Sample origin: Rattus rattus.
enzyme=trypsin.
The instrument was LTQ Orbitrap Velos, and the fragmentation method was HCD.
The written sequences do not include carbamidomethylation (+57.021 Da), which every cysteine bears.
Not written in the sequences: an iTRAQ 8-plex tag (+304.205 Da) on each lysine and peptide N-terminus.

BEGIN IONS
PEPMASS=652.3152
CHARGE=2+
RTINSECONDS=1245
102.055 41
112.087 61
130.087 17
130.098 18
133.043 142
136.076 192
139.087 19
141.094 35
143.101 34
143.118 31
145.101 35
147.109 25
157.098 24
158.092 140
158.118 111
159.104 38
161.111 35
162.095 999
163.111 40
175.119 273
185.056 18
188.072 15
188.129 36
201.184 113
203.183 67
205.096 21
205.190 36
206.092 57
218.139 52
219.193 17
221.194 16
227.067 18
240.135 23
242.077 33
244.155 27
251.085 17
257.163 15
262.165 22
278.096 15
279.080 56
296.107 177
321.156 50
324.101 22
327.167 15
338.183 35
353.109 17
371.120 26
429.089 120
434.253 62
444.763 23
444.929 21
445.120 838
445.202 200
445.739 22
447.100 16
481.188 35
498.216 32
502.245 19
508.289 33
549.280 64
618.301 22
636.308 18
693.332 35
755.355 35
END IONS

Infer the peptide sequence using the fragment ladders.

From precursor m/z 652.3152 and charge 2+, the neutral mass comes to 1302.616 Da.

The y ions, taken from the C-terminus, build up from water plus a proton (19.018):
y1 175.119: +156.101 = R
y2 338.183: +163.064 = Y
y3 498.216: +160.033 = C(+57.02)
y 755.355: +257.139 = possibly R + T (order not shown)
Interval from the last y ion to the full peptide (MH+): 548.27 = possibly D + E, after taking off the terminal +304.21 (order not shown)

b ions in order from the N-terminus, measured from a proton (1.007):
b1 434.253: +433.246 = E with the terminal +304.21
b2 549.280: +115.027 = D
b3 636.308: +87.028 = S
b4 693.332: +57.024 = G

Between the cleavages of b 693.332 and y 498.216, by the precursor mass: 113.08 = L/I

Calculated mass 1302.618 Da; matched peptide EDSGICYR. The mass differences alone cannot distinguish L from I.

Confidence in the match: high
Peaks accounted for: 102.055 [immonium E], 112.087 [immonium R-NH3], 133.043 [immonium C(cam)], 136.076 [immonium Y], 158.092 [y1-NH3+], 175.119 [y1+], 321.156 [y2-NH3+], 338.183 [y2+], 434.253 [b1+], 481.188 [y3-NH3+], 498.216 [y3+], 549.280 [b2+], 618.301 [b3-H2O+], 636.308 [b3+], 693.332 [b4+], 755.355 [y6+]